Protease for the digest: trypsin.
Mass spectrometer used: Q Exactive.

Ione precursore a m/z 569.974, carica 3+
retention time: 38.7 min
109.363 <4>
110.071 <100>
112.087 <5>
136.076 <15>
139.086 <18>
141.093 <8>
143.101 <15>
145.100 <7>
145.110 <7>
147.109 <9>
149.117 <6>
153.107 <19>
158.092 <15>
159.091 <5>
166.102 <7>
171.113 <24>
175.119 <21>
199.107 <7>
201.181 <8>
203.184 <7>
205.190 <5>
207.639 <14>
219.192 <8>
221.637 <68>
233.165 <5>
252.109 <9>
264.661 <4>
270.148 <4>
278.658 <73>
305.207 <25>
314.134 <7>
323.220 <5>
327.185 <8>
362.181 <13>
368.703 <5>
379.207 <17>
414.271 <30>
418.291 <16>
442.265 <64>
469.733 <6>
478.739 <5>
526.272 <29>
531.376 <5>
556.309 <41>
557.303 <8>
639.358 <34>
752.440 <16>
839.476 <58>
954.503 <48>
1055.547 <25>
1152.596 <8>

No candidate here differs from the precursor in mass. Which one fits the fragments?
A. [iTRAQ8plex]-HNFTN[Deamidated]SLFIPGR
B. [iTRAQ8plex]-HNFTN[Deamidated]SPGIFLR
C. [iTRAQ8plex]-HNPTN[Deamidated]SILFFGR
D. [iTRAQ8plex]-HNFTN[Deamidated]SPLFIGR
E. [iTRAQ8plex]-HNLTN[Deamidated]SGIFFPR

Which one? C, [iTRAQ8plex]-HNPTN[Deamidated]SILFFGR. Number of matched b and y ions: 6 for A, 6 for B, 15 for C, 6 for D and 7 for E.

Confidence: very strong
What each peak is: 175.119 y1, 379.207 y3, 526.272 y4, 639.358 y5, 752.440 y6, 839.476 y7, 954.503 y8, 1055.547 y9, 1152.596 y10, 442.265 b1, 221.637 b1²⁺, 556.309 b2, 278.658 b2²⁺, 327.185 b3²⁺, 478.739 b6²⁺, 158.092 y1-NH3, 362.181 y3-NH3, 270.148 b2-NH3²⁺, 368.703 b4-H2O²⁺, 469.733 b6-H2O²⁺, 414.271 a1, 171.113 int PT-CO, 199.107 int PT, 314.134 int PTN[Deamidated], 110.071 Imm-H, 112.087 Imm-R-NH3